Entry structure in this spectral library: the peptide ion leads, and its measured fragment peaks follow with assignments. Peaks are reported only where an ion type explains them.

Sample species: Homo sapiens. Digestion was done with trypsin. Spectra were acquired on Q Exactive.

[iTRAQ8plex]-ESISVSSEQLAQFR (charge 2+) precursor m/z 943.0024
m/z: 158.093, I: 20, ion: y1-17
m/z: 175.119, I: 62, ion: y1
m/z: 406.259, I: 14, ion: a1
m/z: 434.253, I: 100, ion: b1
m/z: 503.275, I: 23, ion: b2-18
m/z: 521.284, I: 61, ion: b2
m/z: 606.375, I: 17, ion: a3
m/z: 616.363, I: 13, ion: b3-18
m/z: 634.370, I: 23, ion: b3
m/z: 703.391, I: 23, ion: b4-18
m/z: 721.400, I: 17, ion: b4
m/z: 762.427, I: 19, ion: y6
m/z: 1065.532, I: 35, ion: y9
m/z: 1164.605, I: 16, ion: y10
m/z: 1251.634, I: 50, ion: b9
m/z: 1364.713, I: 17, ion: b10
m/z: 1451.754, I: 39, ion: y13
Estimated probability: 0.99

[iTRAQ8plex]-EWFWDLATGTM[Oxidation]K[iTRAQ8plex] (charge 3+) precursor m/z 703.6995
m/z: 159.092, I: 60, ion: immonium W
m/z: 302.113, I: 16, ion: int. WD
m/z: 305.209, I: 27, ion: tag ion
m/z: 420.235, I: 19, ion: y5-18^2
m/z: 434.251, I: 63, ion: b1
m/z: 451.314, I: 100, ion: y1
m/z: 534.355, I: 13, ion: y2-64
m/z: 592.337, I: 15, ion: a2
m/z: 598.351, I: 17, ion: y2
m/z: 620.331, I: 45, ion: b2
m/z: 767.399, I: 55, ion: b3
m/z: 953.482, I: 14, ion: b4
m/z: 1068.504, I: 66, ion: b5
Estimated probability: 0.99

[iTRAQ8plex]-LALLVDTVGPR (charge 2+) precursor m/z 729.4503
m/z: 175.119, I: 32, ion: y1
m/z: 255.146, I: 20, ion: y2-17
m/z: 312.167, I: 33, ion: y3-17
m/z: 418.294, I: 98, ion: b1
m/z: 489.330, I: 45, ion: b2
m/z: 529.310, I: 100, ion: y5
m/z: 602.414, I: 22, ion: b3
m/z: 856.488, I: 20, ion: y8
m/z: 969.575, I: 27, ion: y9
m/z: 1040.611, I: 71, ion: y10
Estimated probability: 0.99